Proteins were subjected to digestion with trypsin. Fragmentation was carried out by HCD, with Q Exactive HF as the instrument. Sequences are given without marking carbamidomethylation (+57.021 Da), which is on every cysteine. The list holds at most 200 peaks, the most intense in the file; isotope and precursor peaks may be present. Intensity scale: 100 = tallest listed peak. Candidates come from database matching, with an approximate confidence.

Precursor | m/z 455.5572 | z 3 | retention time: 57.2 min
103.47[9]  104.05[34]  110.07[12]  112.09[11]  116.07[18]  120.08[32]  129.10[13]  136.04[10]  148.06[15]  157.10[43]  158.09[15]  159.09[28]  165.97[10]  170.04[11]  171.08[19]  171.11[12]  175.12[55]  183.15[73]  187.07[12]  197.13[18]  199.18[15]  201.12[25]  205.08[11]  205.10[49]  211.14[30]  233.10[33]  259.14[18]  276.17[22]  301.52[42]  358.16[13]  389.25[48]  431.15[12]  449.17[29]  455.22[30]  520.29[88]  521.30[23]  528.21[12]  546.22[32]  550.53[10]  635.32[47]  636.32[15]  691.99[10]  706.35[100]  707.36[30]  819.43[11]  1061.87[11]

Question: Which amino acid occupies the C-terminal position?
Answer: Arginine, symbol R.

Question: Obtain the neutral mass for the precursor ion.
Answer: The calculation (m/z − 1.00728) × 3 returns 1363.650 Da.

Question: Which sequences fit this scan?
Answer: TMTDPIADMLTR
Assignment confidence: very high
Close rivals: -

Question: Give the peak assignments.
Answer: y1 (175.12), y2 (276.17), y3 (389.25), y4 (520.29), y5 (635.32), y6 (706.35), y7 (819.43), b2 (233.10), b4 (449.17), b5 (546.22), y1-NH3 (158.09), y2-NH3 (259.14), b5-H2O (528.21), a2 (205.10), int PI-CO (183.15), int AD (187.07), int PI (211.14), imm M (104.05), imm R-NH3 (112.09), y4 isotope (521.30), y5 isotope (636.32), y6 isotope (707.36)